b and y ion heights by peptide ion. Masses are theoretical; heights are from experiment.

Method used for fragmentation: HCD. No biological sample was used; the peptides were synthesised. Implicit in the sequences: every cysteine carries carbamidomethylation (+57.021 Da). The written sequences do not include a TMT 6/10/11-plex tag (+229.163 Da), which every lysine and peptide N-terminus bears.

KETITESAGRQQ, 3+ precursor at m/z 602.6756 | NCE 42
147.0764 20 y(1)
275.1350 10 y(2)
294.2177 15 b(1)^2
358.7390 86 b(2)^2
409.2628 100 b(3)^2
431.2361 6 y(3)
465.8049 37 b(4)^2
488.2576 18 y(4)
516.3287 35 b(5)^2
559.2947 13 y(5)
580.8500 74 b(6)^2
587.4281 6 b(1)
624.3660 64 b(7)^2
646.3267 58 y(6)
659.8846 23 b(8)^2
688.3953 30 b(9)^2
716.4707 9 b(2)
775.3693 28 y(7)
876.4170 49 y(8)
930.6024 4 b(4)
989.5010 14 y(9)
1090.5487 17 y(10)
1219.5913 14 y(11)

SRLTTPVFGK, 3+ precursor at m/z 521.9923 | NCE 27
237.1553 9 b(2)^2
290.6864 28 y(3)^2
293.6974 5 b(3)^2
344.2212 10 b(4)^2
376.2757 13 y(1)
388.7470 37 y(5)^2
394.7450 38 b(5)^2
433.2972 73 y(2)
439.2709 5 y(6)^2
443.2714 8 b(6)^2
492.8056 100 b(7)^2
566.3398 41 b(8)^2
580.3656 93 y(3)
594.8505 5 b(9)^2
679.4340 10 y(4)
776.4868 20 y(5)
788.4828 7 b(5)
877.5345 3 y(6)
984.6039 8 b(7)

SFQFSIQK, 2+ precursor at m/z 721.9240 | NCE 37
317.2022 82 b(1)
376.2757 94 y(1)
464.2707 56 b(2)
504.3343 93 y(2)
592.3292 100 b(3)
617.4184 36 y(3)
704.4504 72 y(4)
739.3976 51 b(4)
826.4297 68 b(5)
851.5188 50 y(5)
939.5137 33 b(6)
979.5774 21 y(6)
1067.5723 26 b(7)
1126.6458 19 y(7)

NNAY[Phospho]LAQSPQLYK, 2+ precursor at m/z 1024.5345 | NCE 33
344.2131 31 b(1)
376.2757 100 y(1)
458.2561 33 b(2)
529.2932 36 b(3)
539.3391 54 y(2)
652.4232 25 y(3)
772.3228 48 b(4)
780.4817 12 y(4)
877.5345 93 y(5)
885.4069 30 b(5)
956.4440 37 b(6)
964.5665 39 y(6)
1084.5026 28 b(7)
1092.6251 17 y(7)
1163.6622 26 y(8)
1171.5347 14 b(8)
1276.7462 14 y(9)
1519.7759 10 y(10)

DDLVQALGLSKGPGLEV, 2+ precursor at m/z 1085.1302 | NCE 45
345.1971 17 b(1)
460.2241 100 b(2)
514.2871 2 y(5)
573.3082 36 b(3)
672.3766 19 b(4)
800.4351 17 b(5)
871.4723 9 b(6)
928.5665 2 y(7)
984.5563 3 b(7)
1015.5985 2 y(8)
1041.5778 3 b(8)
1154.6619 1 b(9)
1185.7041 1 y(10)

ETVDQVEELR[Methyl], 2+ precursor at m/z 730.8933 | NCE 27
189.1346 53 y(1)
302.2187 43 y(2)
359.2128 36 b(1)
431.2613 21 y(3)
460.2605 24 b(2)
559.3289 18 b(3)
674.3558 100 b(4)
787.4308 63 y(6)
802.4144 24 b(5)
901.4828 20 b(6)
902.4578 19 y(7)
1030.5254 31 b(7)
1102.5739 25 y(9)
1159.5680 45 b(8)
1272.6521 33 b(9)

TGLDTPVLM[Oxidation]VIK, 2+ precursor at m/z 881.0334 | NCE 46
331.2179 19 b(1)
376.2757 41 y(1)
388.2393 29 b(2)
489.3598 22 y(2)
501.3234 19 b(3)
588.4282 9 y(3)
616.3503 100 b(4)
717.3980 27 b(5)
814.4508 7 b(6)
913.5192 14 b(7)
1026.6033 6 b(8)

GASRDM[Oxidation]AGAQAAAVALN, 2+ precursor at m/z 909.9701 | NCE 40
133.0608 29 y(1)
246.1448 14 y(2)
287.1917 6 b(1)
317.1819 2 y(3)
358.2288 4 b(2)
445.2608 2 b(3)
496.2451 2 b(8)^2
531.7636 4 b(9)^2
595.7929 43 b(10)^2
601.3619 4 b(4)
631.3115 65 b(11)^2
666.8300 100 b(12)^2
702.3486 71 b(13)^2
716.3889 12 b(5)
751.8828 10 b(14)^2
787.4014 4 b(15)^2
1403.6898 2 b(13)

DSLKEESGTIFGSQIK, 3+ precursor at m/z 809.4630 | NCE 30
309.2128 1 y(3)^2
345.1971 32 b(1)
376.2757 83 y(1)
432.2292 6 b(2)
451.7892 11 b(4)^2
454.7738 4 y(6)^2
489.3598 35 y(2)
516.3105 25 b(5)^2
545.3132 6 b(3)
580.8318 38 b(6)^2
617.4184 16 y(3)
624.3478 17 b(7)^2
652.8585 26 b(8)^2
703.3824 100 b(9)^2
704.4504 17 y(4)
759.9244 78 b(10)^2
761.4719 60 y(5)
833.4586 40 b(11)^2
861.9694 21 b(12)^2
902.5712 2 b(4)
905.4854 14 b(13)^2
908.5403 53 y(6)
941.5380 4 y(13)^2
969.5146 16 b(14)^2
998.0800 2 y(14)^2
1021.6243 11 y(7)
1026.0566 9 b(15)^2
1031.6138 2 b(5)
1041.5959 10 y(15)^2
1122.6720 2 y(8)
1160.6564 4 b(6)
1179.6935 5 y(9)
1266.7255 7 y(10)
1395.7681 4 y(11)
1405.7574 2 b(9)
1518.8416 2 b(10)

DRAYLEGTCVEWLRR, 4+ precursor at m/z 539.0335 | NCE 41
166.1137 2 y(2)^2
175.1190 92 y(1)
222.6557 3 y(3)^2
251.1528 19 b(2)^2
286.6713 4 b(3)^2
315.6954 32 y(4)^2
331.2201 5 y(2)
345.1971 100 b(1)
368.2030 9 b(4)^2
380.2166 4 y(5)^2
424.7450 11 b(5)^2
429.7509 4 y(6)^2
444.3041 5 y(3)
489.2663 26 b(6)^2
509.7662 8 y(7)^2
517.7770 27 b(7)^2
560.2900 7 y(8)^2
568.3009 29 b(8)^2
588.8008 27 y(9)^2
603.6457 5 y(14)^3
630.3834 7 y(4)
648.3162 28 b(9)^2
653.3221 18 y(10)^2
660.3384 5 b(14)^3
697.8504 6 b(10)^2
709.8641 12 y(11)^2
735.3987 4 b(4)
759.4260 4 y(5)
762.3717 7 b(11)^2
791.3958 4 y(12)^2
826.9143 4 y(13)^2
1034.5469 3 b(7)
1135.5945 2 b(8)

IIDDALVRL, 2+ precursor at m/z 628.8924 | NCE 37
132.1019 4 y(1)
288.2030 8 y(2)
343.2543 43 b(1)
387.2714 5 y(3)
456.3383 10 b(2)
500.3555 3 y(4)
563.3451 26 b(8)^2
571.3926 100 y(5)
686.3922 86 b(4)
757.4293 38 b(5)
801.4465 13 y(7)
870.5134 30 b(6)
914.5306 22 y(8)
969.5818 8 b(7)

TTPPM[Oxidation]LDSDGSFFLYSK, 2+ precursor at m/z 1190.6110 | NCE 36
331.2179 51 b(1)
376.2757 30 y(1)
432.2656 100 b(2)
463.3078 53 y(2)
626.3711 49 y(3)
739.4551 23 y(4)
773.4065 4 b(5)
886.5236 21 y(5)
974.9818 25 y(15)^2
1001.5175 5 b(7)
1033.5920 7 y(6)
1120.6240 4 y(7)
1177.6455 52 y(8)
1203.5764 5 b(9)
1292.6724 7 y(9)
1379.7045 28 y(10)
1494.7314 12 y(11)

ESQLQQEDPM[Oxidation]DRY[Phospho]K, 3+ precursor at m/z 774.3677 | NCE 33
359.2128 5 b(1)
376.2757 3 y(1)
388.2069 17 y(3)^2
445.7204 3 y(4)^2
446.2448 2 b(2)
567.7645 100 y(6)^2
574.3034 4 b(3)
625.2779 4 y(7)^2
687.3875 5 b(4)
815.4460 5 b(5)
943.5046 2 b(6)
981.9451 2 y(13)^2
1072.5472 5 b(7)
1134.5216 1 y(6)
1187.5742 46 b(8)